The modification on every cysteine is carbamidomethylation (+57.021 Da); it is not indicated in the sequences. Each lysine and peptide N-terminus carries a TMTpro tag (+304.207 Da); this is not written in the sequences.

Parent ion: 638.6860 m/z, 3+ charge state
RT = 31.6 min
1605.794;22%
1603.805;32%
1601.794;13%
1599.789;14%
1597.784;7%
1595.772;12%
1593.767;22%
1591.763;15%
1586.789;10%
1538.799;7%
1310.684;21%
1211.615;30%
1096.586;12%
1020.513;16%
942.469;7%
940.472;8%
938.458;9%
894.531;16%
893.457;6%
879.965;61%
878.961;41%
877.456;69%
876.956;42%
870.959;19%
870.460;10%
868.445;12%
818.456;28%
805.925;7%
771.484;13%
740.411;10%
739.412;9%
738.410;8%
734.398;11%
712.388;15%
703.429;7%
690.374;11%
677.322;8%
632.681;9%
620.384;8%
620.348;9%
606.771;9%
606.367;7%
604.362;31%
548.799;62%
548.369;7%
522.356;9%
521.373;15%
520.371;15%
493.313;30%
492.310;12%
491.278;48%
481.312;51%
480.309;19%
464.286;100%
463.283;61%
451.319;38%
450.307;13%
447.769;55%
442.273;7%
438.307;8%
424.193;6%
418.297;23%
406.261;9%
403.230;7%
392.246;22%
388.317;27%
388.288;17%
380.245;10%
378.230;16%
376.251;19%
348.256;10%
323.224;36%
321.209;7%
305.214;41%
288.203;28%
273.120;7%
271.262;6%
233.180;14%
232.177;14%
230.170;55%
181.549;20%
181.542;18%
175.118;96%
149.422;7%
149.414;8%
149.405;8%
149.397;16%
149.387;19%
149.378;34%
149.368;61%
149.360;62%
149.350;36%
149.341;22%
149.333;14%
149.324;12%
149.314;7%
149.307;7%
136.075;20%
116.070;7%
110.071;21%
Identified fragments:
  175.118 y1
  894.531 y5
  447.769 y5(2+)
  1096.586 y7
  548.799 y7(2+)
  1211.615 y8
  1310.684 y9
  712.388 y10(2+)
  1538.799 y11
  376.251 b1
  491.278 b2
  604.362 b3
  703.429 b4
  818.456 b5
  1020.513 b7
  870.460 b11(2+)
  273.120 y2-17
  348.256 a1
  463.283 a2
  632.681 precursor-18(3+)
  305.214 whole tag
  870.959 b11(2+) 13C
Hits:
#1 ADIVDSDTAKDR - 99%
Modified residues: only the fixed ones
Monoisotopic mass: 1913.0351 Da
Share of listed intensity explained: 29%
Bonds covered: 7 of 11
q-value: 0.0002
Taxon: Mus musculus

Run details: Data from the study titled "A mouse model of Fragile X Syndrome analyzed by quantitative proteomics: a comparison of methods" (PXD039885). The sample material stems from Mus musculus. Sample details: material: cerebellum; tmt mix: wild type and Fmr1 knockout. The proteins had been digested by trypsin. Instrument and fragmentation method: Orbitrap Eclipse, HCD.